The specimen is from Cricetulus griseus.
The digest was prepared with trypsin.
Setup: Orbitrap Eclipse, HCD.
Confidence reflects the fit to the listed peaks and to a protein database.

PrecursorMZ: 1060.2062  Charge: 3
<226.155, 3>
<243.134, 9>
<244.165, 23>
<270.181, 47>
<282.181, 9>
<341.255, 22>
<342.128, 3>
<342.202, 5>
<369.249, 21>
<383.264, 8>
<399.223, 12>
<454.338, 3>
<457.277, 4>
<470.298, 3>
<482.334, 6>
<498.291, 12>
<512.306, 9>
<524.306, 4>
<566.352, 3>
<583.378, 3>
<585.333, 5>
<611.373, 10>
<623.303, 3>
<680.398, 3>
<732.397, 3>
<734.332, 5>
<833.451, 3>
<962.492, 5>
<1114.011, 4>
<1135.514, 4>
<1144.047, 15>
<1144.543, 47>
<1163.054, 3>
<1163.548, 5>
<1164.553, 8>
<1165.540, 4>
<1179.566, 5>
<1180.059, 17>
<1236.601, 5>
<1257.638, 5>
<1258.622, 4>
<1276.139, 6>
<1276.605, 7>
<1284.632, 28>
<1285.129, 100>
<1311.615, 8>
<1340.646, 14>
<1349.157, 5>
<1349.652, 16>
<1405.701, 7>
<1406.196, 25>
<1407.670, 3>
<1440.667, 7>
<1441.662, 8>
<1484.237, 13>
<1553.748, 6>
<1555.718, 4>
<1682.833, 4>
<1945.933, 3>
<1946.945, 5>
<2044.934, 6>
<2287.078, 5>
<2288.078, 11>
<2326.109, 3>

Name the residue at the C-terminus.
K, lysine.

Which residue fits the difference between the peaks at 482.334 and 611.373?
Gap: 129.039 | Match: glutamate (E) | Residue mass: 129.043

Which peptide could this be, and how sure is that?
1. VIGVLEPLAPEDYTKLEFSDETFGANVPK	0.99

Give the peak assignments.
y2-H2O+	226.155
y2+	244.165
b3+	270.181
PLA internal	282.181
a4+	341.255
PED internal	342.128
VLE internal	342.202
b4+	369.249
IGVL internal	383.264
GVLE internal	399.223
a5+	454.338
y4+	457.277
b5+	482.334
a6+	583.378
y6+	585.333
b6+	611.373
PLAPED internal	623.303
y7+	732.397
PEDYTK internal	734.332
y8+	833.451
y9+	962.492
y20-NH3++	1135.514
y20++	1144.047
y11+	1164.553
y21++	1179.566
y23++	1284.632
y12+	1311.615
y24-NH3++	1340.646
y24++	1349.157
y25++	1405.701
y13+	1440.667
y13+ M+1	1441.662
y14+	1553.748
y17+	1945.933
y17+ M+1	1946.945
y20+	2287.078
y20+ M+1	2288.078

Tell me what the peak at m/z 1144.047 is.
The peak at m/z 1144.047 is the ion y20++, which here means the last 20 residues (PEDYTKLEFSDETFGANVPK), charge 2+.

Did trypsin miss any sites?
Cleavage was missed after K15, for a total of 1.

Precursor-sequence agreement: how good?
Error in ppm: -4.8 (calculated m/z 1060.2113).